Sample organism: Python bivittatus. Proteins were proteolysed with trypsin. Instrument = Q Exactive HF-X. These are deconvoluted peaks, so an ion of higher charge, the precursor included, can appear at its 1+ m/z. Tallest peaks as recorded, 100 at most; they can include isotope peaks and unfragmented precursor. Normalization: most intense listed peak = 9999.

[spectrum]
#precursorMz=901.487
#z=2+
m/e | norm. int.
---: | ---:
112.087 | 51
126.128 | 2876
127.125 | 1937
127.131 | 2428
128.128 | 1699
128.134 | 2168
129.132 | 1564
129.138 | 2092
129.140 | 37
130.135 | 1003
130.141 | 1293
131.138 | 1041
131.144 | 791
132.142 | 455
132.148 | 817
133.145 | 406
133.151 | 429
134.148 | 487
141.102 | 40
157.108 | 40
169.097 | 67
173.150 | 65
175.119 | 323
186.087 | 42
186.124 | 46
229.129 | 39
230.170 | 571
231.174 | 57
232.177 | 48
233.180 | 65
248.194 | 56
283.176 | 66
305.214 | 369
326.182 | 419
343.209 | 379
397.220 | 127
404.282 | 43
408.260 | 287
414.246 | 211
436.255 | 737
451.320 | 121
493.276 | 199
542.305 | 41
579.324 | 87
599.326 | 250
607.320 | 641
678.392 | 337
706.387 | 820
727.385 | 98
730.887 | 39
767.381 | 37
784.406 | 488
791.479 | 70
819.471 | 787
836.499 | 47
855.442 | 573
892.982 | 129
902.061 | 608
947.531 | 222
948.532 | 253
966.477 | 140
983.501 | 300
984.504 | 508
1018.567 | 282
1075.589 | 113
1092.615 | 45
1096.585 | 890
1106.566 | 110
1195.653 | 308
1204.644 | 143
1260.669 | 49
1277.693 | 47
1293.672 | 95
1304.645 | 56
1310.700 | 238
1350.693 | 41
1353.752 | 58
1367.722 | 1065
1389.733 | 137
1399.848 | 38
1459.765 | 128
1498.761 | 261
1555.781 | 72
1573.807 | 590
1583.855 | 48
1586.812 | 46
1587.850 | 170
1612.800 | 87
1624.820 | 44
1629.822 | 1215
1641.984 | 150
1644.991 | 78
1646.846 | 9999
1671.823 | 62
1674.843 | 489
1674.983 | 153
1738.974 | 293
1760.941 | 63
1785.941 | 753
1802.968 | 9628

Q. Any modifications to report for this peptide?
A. Affirmative: a TMTpro tag on the N-terminus.

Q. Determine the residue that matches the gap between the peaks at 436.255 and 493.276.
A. Difference 57.021, in line with glycine (G) (residue mass 57.021).

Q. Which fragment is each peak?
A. 112.09 = R-NH3 immonium; 126.13 = tag reporter; 127.13 = tag reporter; 127.13 = tag reporter; 128.13 = tag reporter; 128.13 = tag reporter; 129.13 = tag reporter; 129.14 = tag reporter; 129.14 = tag reporter; 130.14 = tag reporter; 130.14 = tag reporter; 131.14 = tag reporter; 131.14 = tag reporter; 132.14 = tag reporter; 132.15 = tag reporter; 133.15 = tag reporter; 133.15 = tag reporter; 134.15 = tag reporter; 157.11 = y1-H2O; 175.12 = y1; 229.13 = y2-NH3; 305.21 = tag ion; 326.18 = y3-NH3; 343.21 = y3; 397.22 = y4-NH3; 408.26 = a1; 414.25 = y4; 436.26 = b1; 493.28 = b2; 542.31 = y5; 579.32 = a3; 599.33 = y6; 607.32 = b3; 678.39 = a4; 706.39 = b4; 727.39 = y7; 767.38 = y8-NH3; 784.41 = y8; 791.48 = a5; 819.47 = b5; 855.44 = y9; 947.53 = b6; 948.53 = b6 isotope; 966.48 = y10-NH3; 983.50 = y10; 1018.57 = b7; 1075.59 = b8; 1096.59 = y11; 1195.65 = y12; 1260.67 = b10; 1459.77 = b12

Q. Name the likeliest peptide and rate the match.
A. [+304.2071]-MGNVIQAGQGQAPAR
ID confidence: secure
Next best: none in contention

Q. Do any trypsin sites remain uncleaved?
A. Missed cleavages: none.

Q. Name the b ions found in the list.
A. b1, b2, b3, b4, b5, b6, b7, b8, b10 and b12.

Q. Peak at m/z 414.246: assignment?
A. You are looking at y4 at m/z 414.246, which corresponds to the last 4 residues (APAR), charge 1+.

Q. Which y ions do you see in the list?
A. y1, y3, y4, y5, y6, y7, y8, y9, y10, y11 and y12.